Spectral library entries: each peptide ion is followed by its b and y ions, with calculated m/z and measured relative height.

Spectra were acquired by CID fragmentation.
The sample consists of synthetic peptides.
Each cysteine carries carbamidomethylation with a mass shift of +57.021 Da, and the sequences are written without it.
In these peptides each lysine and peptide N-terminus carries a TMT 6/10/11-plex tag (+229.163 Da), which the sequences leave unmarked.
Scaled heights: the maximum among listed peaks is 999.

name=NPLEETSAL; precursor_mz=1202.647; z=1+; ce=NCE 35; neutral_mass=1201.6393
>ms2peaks
344.213/92 = b1;
441.266/71 = b2;
554.350/153 = b3;
683.393/530 = b4;
812.435/744 = b5;
859.441/347 = y8;
913.483/683 = b6;
1000.515/724 = b7;
1071.552/999 = b8

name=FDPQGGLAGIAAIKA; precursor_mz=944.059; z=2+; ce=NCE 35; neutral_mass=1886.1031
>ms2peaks
377.239/80 = b1;
447.313/150 = y2;
492.266/999 = b2;
560.397/90 = y3;
585.874/10 = y11^2;
589.318/10 = b3;
631.434/130 = y4;
698.430/30 = y13^2;
702.471/190 = y5;
717.377/70 = b4;
755.943/10 = y14^2;
774.398/60 = b5;
815.555/50 = y6;
831.420/120 = b6;
872.577/170 = y7;
899.535/559 = b14^2;
1015.541/120 = b8;
1056.698/40 = y9;
1072.562/80 = b9;
1113.719/60 = y10;
1170.741/120 = y11;
1185.646/90 = b10;
1256.684/70 = b11;
1298.799/10 = y12;
1327.721/80 = b12;
1395.852/779 = y13;
1440.805/70 = b13;
1510.879/50 = y14

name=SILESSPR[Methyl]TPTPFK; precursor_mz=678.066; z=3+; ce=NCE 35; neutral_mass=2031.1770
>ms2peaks
310.702/140 = y3^2;
317.202/170 = b1;
361.226/30 = y4^2;
376.276/190 = y1;
409.752/20 = y5^2;
430.286/220 = b2;
460.276/50 = y6^2;
523.344/120 = y2;
543.370/280 = b3;
545.335/40 = y7^2;
557.327/180 = b8^2;
593.861/460 = y8^2;
607.851/130 = b9^2;
620.397/639 = y3;
637.377/120 = y9^2;
656.377/999 = b10^2;
672.413/529 = b4;
680.893/60 = y10^2;
706.901/80 = b11^2;
721.445/100 = y4;
745.414/220 = y11^2;
755.427/30 = b12^2;
759.445/160 = b5;
801.956/260 = y12^2;
818.497/669 = y5;
828.962/230 = b13^2;
846.477/290 = b6;
858.498/330 = y13^2;
919.545/220 = y6;
943.530/30 = b7;
1113.646/10 = b8;
1186.715/20 = y8;
1214.694/10 = b9

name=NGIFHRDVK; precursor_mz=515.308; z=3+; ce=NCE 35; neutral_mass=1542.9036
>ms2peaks
188.642/35 = y1^2;
344.213/174 = b1;
373.740/314 = y4^2;
376.276/534 = y1;
399.727/174 = b5^2;
401.235/337 = b2;
442.269/302 = y5^2;
475.344/999 = y2;
477.777/987 = b6^2;
535.291/929 = b7^2;
572.345/337 = y7^2;
584.825/325 = b8^2;
590.371/929 = y3;
600.856/558 = y8^2;
661.387/662 = b4;
746.472/23 = y4;
798.446/221 = b5;
1030.599/12 = y6;
1069.574/35 = b7

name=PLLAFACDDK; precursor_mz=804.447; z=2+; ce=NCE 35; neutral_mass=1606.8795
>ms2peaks
327.223/10 = b1;
376.276/999 = y1;
440.307/639 = b2;
491.303/669 = y2;
492.737/110 = y6^2;
553.391/859 = b3;
584.797/10 = y8^2;
606.330/130 = y3;
624.428/869 = b4;
766.360/410 = y4;
771.497/669 = b5;
837.397/509 = y5;
842.534/360 = b6;
984.466/819 = y6;
1002.564/90 = b7;
1055.503/969 = y7;
1117.591/669 = b8;
1168.587/380 = y8;
1232.618/799 = b9;
1281.671/70 = y9